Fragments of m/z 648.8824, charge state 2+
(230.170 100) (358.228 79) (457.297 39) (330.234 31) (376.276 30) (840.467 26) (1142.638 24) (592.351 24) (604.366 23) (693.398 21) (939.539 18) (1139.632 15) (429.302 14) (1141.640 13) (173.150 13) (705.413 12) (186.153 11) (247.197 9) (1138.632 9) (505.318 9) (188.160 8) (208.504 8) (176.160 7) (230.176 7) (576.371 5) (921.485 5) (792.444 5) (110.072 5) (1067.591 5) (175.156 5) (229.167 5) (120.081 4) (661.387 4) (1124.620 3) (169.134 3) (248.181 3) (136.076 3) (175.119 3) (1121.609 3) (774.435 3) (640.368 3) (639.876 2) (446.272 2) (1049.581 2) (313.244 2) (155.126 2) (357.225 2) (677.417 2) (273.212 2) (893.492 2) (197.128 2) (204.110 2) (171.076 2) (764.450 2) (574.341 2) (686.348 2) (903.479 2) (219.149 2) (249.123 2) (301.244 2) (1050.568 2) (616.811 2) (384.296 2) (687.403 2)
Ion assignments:
376.28 y1 +K[+229.1629]
505.32 y2 +E
592.35 y3 +S
693.40 y4 +T
840.47 y5 +F
939.54 y6 +V
358.23 b1 +[+229.1629]-Q
457.30 b2 +V
604.37 b3 +F
705.41 b4 +T
792.44 b5 +S
921.49 b6 +E
574.34 y3-H2O
687.40 b4-H2O
774.44 b5-H2O
903.48 b6-H2O
330.23 a1
429.30 a2
576.37 a3
677.42 a4
764.45 a5
893.49 a6
639.88 p-H2O++
640.37 p-NH3++
249.12 internal FT
120.08 immonium F
230.17 cleaved tag
Hits:
- [+229.1629]-QVFTSEK[+229.1629] - 99%
Modifications: a TMT 6/10/11-plex tag on the N-terminus and a TMT 6/10/11-plex tag on K7
Chemical formula: C53[13C]8H99N11[15N]2O17
Theoretical neutral mass: 1295.7491 Da
Precursor error: +0.9 ppm
Cleavages seen: 6 of 6
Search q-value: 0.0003
Protein: Stalled ribosome sensor GCN1 (GCN1, Q92616)
Species: Homo sapiens
Measured neutral mass: 1295.750 Da
Order taken from the database: none

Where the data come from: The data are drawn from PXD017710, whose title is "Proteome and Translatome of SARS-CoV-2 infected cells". Sample origin: Homo sapiens. Sample conditions: run type: fraction series; material: cells; fraction: 5. Protease: trypsin. Instrument = Q Exactive HF; fragmentation = HCD.